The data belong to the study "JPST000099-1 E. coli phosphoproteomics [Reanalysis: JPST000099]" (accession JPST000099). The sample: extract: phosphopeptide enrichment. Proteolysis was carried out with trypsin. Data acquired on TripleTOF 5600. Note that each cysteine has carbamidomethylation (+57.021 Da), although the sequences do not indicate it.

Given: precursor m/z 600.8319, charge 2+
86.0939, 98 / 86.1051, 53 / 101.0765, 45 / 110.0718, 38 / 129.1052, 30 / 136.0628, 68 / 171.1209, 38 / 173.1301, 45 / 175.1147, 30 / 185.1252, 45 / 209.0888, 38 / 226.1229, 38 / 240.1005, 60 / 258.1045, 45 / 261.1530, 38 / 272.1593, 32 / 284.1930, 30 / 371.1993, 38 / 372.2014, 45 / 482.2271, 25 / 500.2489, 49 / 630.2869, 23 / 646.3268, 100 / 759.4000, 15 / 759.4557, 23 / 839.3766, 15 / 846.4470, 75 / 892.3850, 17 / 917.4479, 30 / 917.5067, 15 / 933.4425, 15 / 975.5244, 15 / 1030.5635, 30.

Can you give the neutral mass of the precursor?
Multiplying (m/z − 1.00728) by 2 gives a neutral mass of 1199.649 Da.

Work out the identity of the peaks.
y2 +NK (261.1530), y5 +EQQ (646.3268), y6 +I (759.4000), y7 +S (846.4470), y9 +LA (1030.5635), b3 +GIL (284.1930), y4-NH3 (500.2489), y6-H2O++ (371.1993), imm L/I (86.0939)

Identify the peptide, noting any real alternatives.
GILASIEQQNK [0.99]